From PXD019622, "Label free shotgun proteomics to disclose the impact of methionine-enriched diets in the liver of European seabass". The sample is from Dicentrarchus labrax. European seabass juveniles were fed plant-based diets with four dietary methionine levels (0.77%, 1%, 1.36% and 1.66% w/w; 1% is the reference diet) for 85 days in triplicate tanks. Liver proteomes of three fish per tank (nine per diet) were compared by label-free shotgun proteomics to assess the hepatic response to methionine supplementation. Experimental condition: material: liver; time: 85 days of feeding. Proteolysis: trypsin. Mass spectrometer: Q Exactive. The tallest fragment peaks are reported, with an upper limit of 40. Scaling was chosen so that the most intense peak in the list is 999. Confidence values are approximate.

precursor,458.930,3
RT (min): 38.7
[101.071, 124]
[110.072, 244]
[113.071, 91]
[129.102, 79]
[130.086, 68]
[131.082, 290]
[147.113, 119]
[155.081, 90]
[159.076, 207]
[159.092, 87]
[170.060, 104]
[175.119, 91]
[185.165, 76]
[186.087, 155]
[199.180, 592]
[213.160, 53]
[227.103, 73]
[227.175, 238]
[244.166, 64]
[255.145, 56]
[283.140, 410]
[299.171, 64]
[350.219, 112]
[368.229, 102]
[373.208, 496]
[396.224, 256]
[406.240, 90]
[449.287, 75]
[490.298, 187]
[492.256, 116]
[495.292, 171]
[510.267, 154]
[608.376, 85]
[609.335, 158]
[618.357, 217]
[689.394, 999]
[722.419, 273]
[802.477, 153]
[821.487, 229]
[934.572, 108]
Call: ASPGQIVIVHPEK
ID confidence: high, 99%
Competing matches: none in contention
Calculated mass: 1373.7667 Da
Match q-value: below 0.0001
Measured neutral mass: 1373.768 Da
Peaks accounted for: 373.21 -> y3; 283.14 -> int PGQ; 131.08 -> a2; 722.42 -> y6; 396.22 -> int PGQI; 110.07 -> immonium H; 821.49 -> y7; 159.08 -> b2; 495.29 -> int PGQIV; 609.34 -> y5; 510.27 -> y4; 101.07 -> immonium Q; 147.11 -> y1; 492.26 -> y4-H2O; 350.22 -> int IVH; 934.57 -> y8; 406.24 -> y11(3+); 608.38 -> int PGQIVI; 129.10 -> y1-H2O; 449.29 -> int VIVH; 130.09 -> y1-NH3; 299.17 -> int GQI